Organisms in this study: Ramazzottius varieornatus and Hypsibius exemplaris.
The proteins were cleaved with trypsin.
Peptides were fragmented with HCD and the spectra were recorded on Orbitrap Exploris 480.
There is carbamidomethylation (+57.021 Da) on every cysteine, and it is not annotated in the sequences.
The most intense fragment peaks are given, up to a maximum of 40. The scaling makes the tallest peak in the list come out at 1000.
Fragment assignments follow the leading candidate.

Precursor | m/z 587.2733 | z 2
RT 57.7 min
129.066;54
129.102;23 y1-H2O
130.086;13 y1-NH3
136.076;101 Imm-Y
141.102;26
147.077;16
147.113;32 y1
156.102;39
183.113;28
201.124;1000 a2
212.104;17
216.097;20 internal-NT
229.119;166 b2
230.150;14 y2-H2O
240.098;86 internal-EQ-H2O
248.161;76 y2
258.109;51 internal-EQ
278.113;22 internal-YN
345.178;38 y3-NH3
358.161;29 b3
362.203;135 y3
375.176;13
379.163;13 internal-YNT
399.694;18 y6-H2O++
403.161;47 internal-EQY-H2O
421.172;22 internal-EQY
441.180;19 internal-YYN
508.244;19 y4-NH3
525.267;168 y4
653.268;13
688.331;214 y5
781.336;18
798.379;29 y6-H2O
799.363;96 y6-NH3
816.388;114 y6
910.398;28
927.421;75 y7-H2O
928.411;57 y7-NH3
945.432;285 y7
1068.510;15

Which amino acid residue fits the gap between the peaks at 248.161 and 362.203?
The distance between the peaks is 114.042, which fits the residue mass of asparagine (N), 114.043.

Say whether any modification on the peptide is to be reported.
No, there is none to report.

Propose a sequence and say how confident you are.
DIEQYYNTK (almost certain, 99%)

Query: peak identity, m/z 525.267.
Peak m/z 525.267 -> y4: the last 4 residues (YNTK), charge 1+.

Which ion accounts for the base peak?
Ion: a2. m/z: 201.124. Corresponds to the first 2 residues (DI), charge 1+, minus CO.

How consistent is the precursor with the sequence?
The error is -2.5 ppm, given a calculated m/z of 587.2748.